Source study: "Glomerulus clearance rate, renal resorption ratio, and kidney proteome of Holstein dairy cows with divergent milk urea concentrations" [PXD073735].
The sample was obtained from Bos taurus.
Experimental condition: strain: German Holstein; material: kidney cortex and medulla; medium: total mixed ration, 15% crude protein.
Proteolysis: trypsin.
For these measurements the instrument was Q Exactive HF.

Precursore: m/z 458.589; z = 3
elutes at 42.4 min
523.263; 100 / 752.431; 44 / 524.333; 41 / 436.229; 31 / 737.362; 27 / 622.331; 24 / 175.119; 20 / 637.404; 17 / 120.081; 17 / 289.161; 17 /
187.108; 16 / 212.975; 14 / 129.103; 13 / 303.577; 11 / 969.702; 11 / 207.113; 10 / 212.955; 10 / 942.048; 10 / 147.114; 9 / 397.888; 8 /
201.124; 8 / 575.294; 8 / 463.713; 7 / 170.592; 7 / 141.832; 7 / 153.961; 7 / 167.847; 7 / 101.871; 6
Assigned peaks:
| m/z | ion |
|---|---|
| 120.081 | imm(F) |
| 175.119 | y1 |
| 187.108 | internal-VS |
| 289.161 | y2 |
| 436.229 | y3 |
| 523.263 | y4 |
| 622.331 | y5 |
| 637.404 | b7 |
| 737.362 | y6 |
| 752.431 | b8 |
Proposed peptides:
1. KPVAGALDVSFNR 0.99
Modified residues: none
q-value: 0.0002
Protein's organism: Bos taurus